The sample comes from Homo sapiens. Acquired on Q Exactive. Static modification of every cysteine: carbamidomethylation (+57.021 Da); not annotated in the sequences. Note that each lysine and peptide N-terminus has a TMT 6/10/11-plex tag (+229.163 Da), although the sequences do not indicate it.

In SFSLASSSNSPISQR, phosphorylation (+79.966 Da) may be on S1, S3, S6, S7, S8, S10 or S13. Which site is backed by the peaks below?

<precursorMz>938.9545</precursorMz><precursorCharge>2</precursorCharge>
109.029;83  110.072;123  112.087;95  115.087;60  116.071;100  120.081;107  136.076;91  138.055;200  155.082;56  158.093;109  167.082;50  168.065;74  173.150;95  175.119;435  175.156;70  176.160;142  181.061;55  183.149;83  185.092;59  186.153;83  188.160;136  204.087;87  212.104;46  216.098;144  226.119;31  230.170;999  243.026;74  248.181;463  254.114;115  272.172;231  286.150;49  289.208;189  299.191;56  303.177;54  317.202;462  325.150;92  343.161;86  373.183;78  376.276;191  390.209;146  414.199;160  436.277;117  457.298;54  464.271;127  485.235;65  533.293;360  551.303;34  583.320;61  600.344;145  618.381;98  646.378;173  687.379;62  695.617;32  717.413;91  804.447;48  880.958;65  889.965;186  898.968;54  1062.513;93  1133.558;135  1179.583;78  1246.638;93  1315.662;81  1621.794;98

The modification is on S3: SFS(ph)LASSSNSPISQR. The fragment evidence, b1 at 317.202 and b2 at 464.271, agrees with S3 but not with S1. S3 fits y10 at 1062.513, y11 at 1133.558 and y12 at 1246.638; the alternative, S6, fails to. Localization to S3 is in line with y10 at 1062.513, y11 at 1133.558 and y12 at 1246.638; localization to S7 is not.

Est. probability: 0.99
Peak assignments: 112.087 (R-NH3 immonium), 120.081 (F immonium), 158.093 (y1-NH3), 167.082 (int. SP-H2O), 175.119 (y1), 185.092 (int. SP), 216.098 (int. SQ), 230.170 (tag ion), 286.150 (y2-NH3), 289.208 (a1), 303.177 (y2), 317.202 (b1), 373.183 (y3-NH3), 390.209 (y3), 436.277 (a2), 464.271 (b2), 533.293 (b3-H3PO4), 583.320 (y5-NH3), 600.344 (y5), 646.378 (b4-H3PO4), 687.379 (y6), 717.413 (b5-H3PO4), 804.447 (b6-H3PO4), 889.965 (precursor-H3PO4^2), 1062.513 (y10), 1133.558 (y11), 1179.583 (b10-H3PO4), 1246.638 (y12), 1315.662 (y13-H3PO4)